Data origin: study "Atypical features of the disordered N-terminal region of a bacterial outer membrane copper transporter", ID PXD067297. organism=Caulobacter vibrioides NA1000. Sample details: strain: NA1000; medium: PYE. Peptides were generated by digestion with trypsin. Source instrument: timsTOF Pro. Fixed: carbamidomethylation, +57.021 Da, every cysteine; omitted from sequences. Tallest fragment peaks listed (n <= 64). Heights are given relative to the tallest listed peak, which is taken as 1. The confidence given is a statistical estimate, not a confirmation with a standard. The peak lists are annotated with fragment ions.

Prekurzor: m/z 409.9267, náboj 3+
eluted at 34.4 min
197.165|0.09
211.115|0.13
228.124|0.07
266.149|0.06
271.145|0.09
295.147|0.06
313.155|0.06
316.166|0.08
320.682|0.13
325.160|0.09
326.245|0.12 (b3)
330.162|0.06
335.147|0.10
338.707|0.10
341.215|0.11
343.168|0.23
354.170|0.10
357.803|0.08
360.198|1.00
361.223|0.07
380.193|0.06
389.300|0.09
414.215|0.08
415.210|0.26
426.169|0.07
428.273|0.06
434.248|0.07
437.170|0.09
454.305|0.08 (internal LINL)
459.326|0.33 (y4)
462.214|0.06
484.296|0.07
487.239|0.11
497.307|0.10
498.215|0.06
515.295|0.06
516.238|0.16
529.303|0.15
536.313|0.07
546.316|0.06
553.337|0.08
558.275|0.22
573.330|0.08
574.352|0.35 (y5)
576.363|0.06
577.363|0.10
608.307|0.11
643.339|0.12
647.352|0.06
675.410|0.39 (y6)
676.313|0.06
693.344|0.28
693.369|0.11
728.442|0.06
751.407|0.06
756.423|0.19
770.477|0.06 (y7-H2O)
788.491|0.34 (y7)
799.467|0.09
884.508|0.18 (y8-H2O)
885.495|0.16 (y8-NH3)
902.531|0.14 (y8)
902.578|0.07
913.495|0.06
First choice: VLINLTDAKIK (confidence 99%)
Modifications: none
Theoretical neutral mass: 1226.7598 Da
Bond coverage: 5 of 10
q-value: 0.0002
Source protein: TonB-dependent outer membrane receptor ChvT (chvT, A0A0H3CCA6)
Neutral mass: 1226.758 Da
Order not shown by the fragments: V1-I3, A8-K11